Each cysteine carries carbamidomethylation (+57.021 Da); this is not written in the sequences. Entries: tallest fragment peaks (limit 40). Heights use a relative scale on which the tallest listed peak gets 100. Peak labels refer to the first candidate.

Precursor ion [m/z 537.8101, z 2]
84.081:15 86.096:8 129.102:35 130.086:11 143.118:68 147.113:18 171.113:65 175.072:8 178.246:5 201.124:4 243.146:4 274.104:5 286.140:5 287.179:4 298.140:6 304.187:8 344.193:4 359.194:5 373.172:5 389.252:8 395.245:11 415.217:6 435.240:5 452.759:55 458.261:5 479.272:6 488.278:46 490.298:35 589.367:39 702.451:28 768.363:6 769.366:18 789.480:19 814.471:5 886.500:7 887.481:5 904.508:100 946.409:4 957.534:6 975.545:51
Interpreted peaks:
y1 +K 147.113
y3 +NK 389.252
y4 +T 490.298
y5 +V 589.367
y6 +I 702.451
y7 +S 789.480
y7²⁺ 395.245
y8 +N[Deamidated] 904.508
y8²⁺ 452.759
y9 +A 975.545
y9²⁺ 488.278
b2 +VA 171.113
b3 +N[Deamidated] 286.140
b4 +S 373.172
y1-H2O 129.102
y1-NH3 130.086
y8-H2O 886.500
y8-NH3 887.481
y9-H2O 957.534
y9-H2O²⁺ 479.272
a2 143.118
SI internal 201.124
NK internal 243.146
AN[Deamidated]S internal 274.104
TNK internal 344.193
N[Deamidated]SIV internal 415.217
immonium K-NH3 84.081
immonium L/I 86.096
Peptide candidates:
* VAN[Deamidated]SIVTNKK (almost certain, 99%)
Modified residues: deamidation on N3
Elemental formula: C46H83N13O16
Error: -2.3 ppm
Bonds covered: 8 of 9
Measured neutral mass: 1073.606 Da

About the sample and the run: The specimen is from Prevotella intermedia ATCC 25611 = DSM 20706. Sample conditions: strain: ATCC 25611; medium: brain-heart infusion and tryptic soy broth with hemin, vitamin K and cysteine; time: 24 h growth. For digestion, trypsin was used. Instrument: Orbitrap Fusion Lumos, HCD.